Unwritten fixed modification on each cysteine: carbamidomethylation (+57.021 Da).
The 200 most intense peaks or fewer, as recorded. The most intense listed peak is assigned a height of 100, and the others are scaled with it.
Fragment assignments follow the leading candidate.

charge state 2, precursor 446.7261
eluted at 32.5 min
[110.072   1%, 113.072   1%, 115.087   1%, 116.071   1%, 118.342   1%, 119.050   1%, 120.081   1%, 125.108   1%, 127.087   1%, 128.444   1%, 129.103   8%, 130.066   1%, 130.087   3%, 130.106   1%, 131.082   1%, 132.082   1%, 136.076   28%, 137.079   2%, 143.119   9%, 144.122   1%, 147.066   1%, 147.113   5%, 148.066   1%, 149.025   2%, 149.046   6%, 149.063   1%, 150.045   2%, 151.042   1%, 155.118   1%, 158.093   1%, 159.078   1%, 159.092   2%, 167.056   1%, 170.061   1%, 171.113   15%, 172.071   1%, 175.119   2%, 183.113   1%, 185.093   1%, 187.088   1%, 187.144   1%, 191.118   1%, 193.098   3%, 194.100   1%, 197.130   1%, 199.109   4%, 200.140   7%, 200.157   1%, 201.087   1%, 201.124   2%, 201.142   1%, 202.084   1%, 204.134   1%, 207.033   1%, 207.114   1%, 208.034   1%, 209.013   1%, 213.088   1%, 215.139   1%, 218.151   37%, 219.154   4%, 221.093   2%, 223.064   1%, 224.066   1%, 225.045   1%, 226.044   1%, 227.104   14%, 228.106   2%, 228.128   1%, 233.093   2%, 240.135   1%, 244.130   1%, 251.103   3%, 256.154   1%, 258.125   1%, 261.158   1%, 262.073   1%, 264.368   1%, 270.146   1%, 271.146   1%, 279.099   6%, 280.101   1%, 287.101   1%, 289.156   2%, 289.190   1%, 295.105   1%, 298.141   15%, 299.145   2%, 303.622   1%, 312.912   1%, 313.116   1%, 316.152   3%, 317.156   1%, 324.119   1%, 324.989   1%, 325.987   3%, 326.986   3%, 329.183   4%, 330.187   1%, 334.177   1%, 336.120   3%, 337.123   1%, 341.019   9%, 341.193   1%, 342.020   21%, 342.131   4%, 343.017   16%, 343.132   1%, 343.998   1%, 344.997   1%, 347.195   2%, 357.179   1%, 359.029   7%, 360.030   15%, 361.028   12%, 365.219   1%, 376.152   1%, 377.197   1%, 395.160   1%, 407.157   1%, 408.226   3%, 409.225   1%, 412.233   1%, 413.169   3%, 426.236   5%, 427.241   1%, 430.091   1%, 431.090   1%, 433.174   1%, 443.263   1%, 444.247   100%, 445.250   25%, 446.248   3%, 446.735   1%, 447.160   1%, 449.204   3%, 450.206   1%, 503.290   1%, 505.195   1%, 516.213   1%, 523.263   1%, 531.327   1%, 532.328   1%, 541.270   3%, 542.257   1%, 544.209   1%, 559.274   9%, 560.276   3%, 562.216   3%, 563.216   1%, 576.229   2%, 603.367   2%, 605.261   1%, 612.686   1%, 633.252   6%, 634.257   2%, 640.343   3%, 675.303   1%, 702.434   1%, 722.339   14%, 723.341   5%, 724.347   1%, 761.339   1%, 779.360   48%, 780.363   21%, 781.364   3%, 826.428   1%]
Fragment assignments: 147.113 is y1 +K, 218.151 is y2 +A, 347.195 is y3 +Q(+0.98), 444.247 is y4 +P, 559.274 is y5 +D, 722.339 is y6 +Y, 779.360 is y7 +G, 171.113 is b2 +LG, 334.177 is b3 +Y, 449.204 is b4 +D, 675.303 is b6 +PQ(+0.98), 129.103 is y1-H2O, 130.087 is y1-NH3, 200.140 is y2-H2O, 201.124 is y2-NH3, 329.183 is y3-H2O, 426.236 is y4-H2O, 143.119 is a2, 185.093 is int DP-CO, 193.098 is int GY-CO, 199.109 is int PQ(+0.98)-CO, 201.087 is int Q(+0.98)A, 213.088 is int DP, 221.093 is int GY, 227.104 is int PQ(+0.98), 251.103 is int YD-CO, 279.099 is int YD, 298.141 is int PQ(+0.98)A, 336.120 is int GYD, 342.131 is int DPQ(+0.98), 376.152 is int YDP, 413.169 is int DPQ(+0.98)A, 433.174 is int GYDP, 505.195 is int YDPQ(+0.98), 136.076 is imm. Y, 130.106 is y1-H2O iso1, 137.079 is imm. Y iso1, 144.122 is a2 iso1, 194.100 is int GY-CO iso1, 219.154 is y2 iso1, 228.106 is int PQ(+0.98) iso1, 280.101 is int YD iso1, 299.145 is int PQ(+0.98)A iso1, 330.187 is y3-H2O iso1, 337.123 is int GYD iso1, 343.132 is int DPQ(+0.98) iso1, 427.241 is y4-H2O iso1, 445.250 is y4 iso1, 450.206 is b4 iso1, 560.276 is y5 iso1, 723.341 is y6 iso1, 724.347 is y6 iso2, 780.363 is y7 iso1, 781.364 is y7 iso2
ID: LGYDPQ(+0.98)AK
Conf.: 0.99
Alternative assignments: nothing close
Matched intensity: 71%
Source protein: WD repeat-containing protein 46 (WDR46, O15213)
Measured neutral mass: 891.438 Da

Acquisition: Species: Homo sapiens. Proteolysis was carried out with trypsin. The fragments were produced by HCD.